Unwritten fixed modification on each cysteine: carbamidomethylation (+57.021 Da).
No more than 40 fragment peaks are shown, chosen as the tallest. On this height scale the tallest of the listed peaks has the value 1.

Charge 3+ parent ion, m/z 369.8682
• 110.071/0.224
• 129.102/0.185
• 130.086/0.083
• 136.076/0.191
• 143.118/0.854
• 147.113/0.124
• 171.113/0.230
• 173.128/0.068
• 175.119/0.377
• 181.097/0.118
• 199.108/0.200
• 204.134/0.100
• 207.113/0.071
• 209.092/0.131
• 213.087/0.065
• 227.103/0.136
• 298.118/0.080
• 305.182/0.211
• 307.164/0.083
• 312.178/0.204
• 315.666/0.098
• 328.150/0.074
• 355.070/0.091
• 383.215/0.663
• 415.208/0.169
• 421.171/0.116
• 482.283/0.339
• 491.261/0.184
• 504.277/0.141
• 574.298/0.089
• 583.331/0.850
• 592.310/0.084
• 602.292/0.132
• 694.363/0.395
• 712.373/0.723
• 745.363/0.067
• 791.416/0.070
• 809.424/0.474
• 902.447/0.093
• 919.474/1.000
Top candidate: AVQPETVAHR, 0.99
Modifications: none
Calculated mass: 1106.5833 Da
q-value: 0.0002
Peptide ends: one end was not made by the enzyme
Stretches of unproven order: A1-V2
Identified fragments: 110.071 = imm. H, 143.118 = a2, 171.113 = b2, 175.119 = y1, 199.108 = int. PE-CO, 209.092 = int. PE-H2O, 227.103 = int. PE, 312.178 = y2, 328.150 = int. PET, 383.215 = y3, 482.283 = y4, 583.331 = y5, 694.363 = y6-H2O, 712.373 = y6, 791.416 = y7-H2O, 809.424 = y7, 919.474 = y8-H2O

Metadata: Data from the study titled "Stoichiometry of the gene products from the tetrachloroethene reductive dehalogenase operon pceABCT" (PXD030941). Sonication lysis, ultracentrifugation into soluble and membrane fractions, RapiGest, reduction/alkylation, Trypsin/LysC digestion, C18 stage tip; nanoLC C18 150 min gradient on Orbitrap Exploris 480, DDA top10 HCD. The enzyme used for digestion was trypsin. MS instrument: Orbitrap Exploris 480.